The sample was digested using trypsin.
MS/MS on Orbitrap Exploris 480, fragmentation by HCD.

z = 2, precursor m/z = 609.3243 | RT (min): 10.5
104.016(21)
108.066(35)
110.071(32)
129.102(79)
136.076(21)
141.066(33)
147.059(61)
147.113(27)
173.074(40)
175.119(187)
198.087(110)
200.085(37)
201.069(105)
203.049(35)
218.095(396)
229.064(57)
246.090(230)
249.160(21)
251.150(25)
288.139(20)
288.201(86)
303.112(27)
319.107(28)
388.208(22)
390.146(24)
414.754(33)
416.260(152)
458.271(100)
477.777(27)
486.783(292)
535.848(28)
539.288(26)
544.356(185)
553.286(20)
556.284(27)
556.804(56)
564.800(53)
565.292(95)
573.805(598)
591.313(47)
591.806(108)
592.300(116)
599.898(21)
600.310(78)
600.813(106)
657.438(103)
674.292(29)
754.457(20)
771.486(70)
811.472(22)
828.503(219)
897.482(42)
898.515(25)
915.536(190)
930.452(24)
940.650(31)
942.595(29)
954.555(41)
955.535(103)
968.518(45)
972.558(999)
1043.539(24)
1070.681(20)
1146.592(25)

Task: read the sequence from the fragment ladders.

The precursor at m/z 609.3243 with charge 2+ has a neutral mass of 1216.634 Da.

In the y series, reading runs from the C-terminus and begins at water plus a proton (19.018):
y1 175.119: +156.101 = R
y2 288.201: +113.082 = L/I
y3 416.260: +128.059 = Q
y4 544.356: +128.096 = K
y5 657.438: +113.082 = L/I
y6 771.486: +114.048 = N
y7 828.503: +57.017 = G
y8 915.536: +87.033 = S
y9 972.558: +57.022 = G
Beyond the last y ion, up to the whole peptide (MH+): 245.08 = a gap that fits M + N (order open)

b series (read from the N-terminus; start 1.007, a proton):
b2 246.090: +245.083 = a gap that fits M + N (order open)
b3 303.112: +57.022 = G
b4 390.146: +87.034 = S
b ion 674.292: +284.146 = a gap that fits F + H, or Q + R (order open)
b ion 930.452: +256.160 = a gap that fits K + Q (order open)
b ion 1043.539: +113.087 = L/I
The whole peptide (MH+ - H2O) lies 156.09 above the last b ion, matching R

Reading, N- to C-terminus: <gap 245.083>GSGNLKQLR (unresolved stretches are given as masses). L = Leu or Ile.

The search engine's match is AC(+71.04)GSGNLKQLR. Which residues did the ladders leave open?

245.083: AC(+71.04), 245.083 by calculation
Peptide mass: 1216.635 Da (calculated).

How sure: 90%
Fragment annotation:
m/z 175.12: y1
m/z 218.10: a2
m/z 246.09: b2
m/z 288.20: y2
m/z 303.11: b3
m/z 319.11: internal C(+71.04)GS
m/z 390.15: b4
m/z 414.75: y7^2
m/z 416.26: y3
m/z 458.27: y8^2
m/z 477.78: y9-18^2
m/z 486.78: y9^2
m/z 544.36: y4
m/z 564.80: y10-18^2
m/z 565.29: y10-17^2
m/z 573.81: y10^2
m/z 600.81: p-17^2
m/z 657.44: y5
m/z 674.29: b7
m/z 754.46: y6-17
m/z 771.49: y6
m/z 811.47: y7-17
m/z 828.50: y7
m/z 898.52: y8-17
m/z 915.54: y8
m/z 930.45: b9
m/z 954.56: y9-18
m/z 955.54: y9-17
m/z 972.56: y9
m/z 1043.54: b10